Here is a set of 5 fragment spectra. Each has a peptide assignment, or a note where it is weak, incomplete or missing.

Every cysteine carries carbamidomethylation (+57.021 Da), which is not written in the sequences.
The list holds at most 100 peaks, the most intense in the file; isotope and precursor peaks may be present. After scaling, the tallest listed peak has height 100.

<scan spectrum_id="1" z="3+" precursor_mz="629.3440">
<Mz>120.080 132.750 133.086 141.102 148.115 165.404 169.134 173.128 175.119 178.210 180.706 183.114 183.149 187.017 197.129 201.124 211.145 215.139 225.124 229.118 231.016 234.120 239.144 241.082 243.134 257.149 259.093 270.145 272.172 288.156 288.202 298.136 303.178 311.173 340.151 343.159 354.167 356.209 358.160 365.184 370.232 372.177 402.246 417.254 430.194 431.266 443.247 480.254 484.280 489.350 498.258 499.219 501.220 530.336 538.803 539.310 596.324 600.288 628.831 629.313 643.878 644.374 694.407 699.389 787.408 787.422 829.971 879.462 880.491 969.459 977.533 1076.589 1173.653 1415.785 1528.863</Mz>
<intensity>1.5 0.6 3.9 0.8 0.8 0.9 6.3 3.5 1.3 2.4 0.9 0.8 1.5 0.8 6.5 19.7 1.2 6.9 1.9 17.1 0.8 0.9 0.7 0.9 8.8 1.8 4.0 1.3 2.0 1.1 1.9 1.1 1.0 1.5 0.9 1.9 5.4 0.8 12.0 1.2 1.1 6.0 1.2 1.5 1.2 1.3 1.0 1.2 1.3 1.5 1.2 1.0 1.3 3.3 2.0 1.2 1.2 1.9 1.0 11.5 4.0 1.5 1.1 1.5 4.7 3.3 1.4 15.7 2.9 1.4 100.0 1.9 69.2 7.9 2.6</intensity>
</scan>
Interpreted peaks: none
Suggested sequence: unidentified

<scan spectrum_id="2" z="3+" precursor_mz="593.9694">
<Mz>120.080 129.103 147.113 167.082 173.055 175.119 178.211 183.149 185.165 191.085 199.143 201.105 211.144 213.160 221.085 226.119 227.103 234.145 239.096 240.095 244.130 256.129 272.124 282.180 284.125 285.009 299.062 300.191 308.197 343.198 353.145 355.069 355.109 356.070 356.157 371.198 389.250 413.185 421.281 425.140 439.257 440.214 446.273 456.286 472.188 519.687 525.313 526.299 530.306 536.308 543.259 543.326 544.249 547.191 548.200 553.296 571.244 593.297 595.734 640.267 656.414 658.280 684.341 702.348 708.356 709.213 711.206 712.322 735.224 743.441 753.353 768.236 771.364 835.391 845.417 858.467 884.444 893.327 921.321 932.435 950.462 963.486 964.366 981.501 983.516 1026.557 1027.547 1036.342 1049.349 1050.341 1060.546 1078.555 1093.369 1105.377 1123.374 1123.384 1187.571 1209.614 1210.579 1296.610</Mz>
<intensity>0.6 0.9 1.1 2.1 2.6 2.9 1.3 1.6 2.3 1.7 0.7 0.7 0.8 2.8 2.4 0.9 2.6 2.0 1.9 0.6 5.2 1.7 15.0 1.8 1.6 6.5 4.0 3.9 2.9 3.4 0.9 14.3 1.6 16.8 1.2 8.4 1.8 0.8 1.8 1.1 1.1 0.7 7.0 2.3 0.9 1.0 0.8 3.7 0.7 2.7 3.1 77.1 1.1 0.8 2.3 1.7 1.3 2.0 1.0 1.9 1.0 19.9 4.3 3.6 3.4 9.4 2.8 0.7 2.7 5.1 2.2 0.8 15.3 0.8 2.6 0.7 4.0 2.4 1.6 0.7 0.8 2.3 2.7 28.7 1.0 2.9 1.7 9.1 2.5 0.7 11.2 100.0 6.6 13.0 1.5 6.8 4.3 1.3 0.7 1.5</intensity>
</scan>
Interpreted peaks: none
Suggested sequence: not identified

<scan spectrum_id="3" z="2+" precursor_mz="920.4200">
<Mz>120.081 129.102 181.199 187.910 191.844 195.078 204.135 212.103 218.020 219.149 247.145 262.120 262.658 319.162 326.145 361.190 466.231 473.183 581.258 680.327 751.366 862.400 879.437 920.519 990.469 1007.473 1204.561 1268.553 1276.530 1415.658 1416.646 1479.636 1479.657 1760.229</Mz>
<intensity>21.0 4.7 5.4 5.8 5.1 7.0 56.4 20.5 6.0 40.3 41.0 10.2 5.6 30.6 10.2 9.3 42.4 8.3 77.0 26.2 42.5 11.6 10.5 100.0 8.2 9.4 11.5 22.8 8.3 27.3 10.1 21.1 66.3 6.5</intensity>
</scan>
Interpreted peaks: none
Suggested sequence: no confident match

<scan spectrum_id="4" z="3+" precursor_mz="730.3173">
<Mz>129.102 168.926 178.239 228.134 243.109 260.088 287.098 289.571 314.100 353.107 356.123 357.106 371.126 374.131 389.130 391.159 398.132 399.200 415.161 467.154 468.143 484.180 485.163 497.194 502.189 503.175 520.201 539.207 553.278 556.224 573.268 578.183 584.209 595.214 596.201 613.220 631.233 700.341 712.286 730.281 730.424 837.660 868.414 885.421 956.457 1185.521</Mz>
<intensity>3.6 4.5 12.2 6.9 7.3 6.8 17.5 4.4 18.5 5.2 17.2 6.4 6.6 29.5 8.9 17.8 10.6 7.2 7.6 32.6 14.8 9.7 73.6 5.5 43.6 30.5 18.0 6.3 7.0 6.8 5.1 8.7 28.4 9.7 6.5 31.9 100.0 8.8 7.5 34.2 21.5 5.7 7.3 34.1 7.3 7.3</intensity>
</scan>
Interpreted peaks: b3 = 260.088 | b4-H2O = 371.126 | b4 = 389.130 | b5-H2O = 485.163 | b5 = 503.175 | y7 = 956.457
Suggested sequence: DSGENDDSAVSRRFGNFCR (uncertain)

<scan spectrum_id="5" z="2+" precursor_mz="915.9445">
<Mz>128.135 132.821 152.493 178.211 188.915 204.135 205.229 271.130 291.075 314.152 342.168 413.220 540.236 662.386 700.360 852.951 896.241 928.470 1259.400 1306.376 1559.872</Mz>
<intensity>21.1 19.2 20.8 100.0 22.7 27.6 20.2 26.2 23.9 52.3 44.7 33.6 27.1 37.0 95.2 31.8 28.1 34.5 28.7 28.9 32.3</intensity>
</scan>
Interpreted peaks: none
Suggested sequence: no reliable match

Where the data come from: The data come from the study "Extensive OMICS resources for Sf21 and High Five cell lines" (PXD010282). The study covers Spodoptera frugiperda and Trichoplusia ni. Peptides were generated by digestion with trypsin. Multiply charged fragments may be listed at their singly charged m/z, since the data were charge-deconvoluted.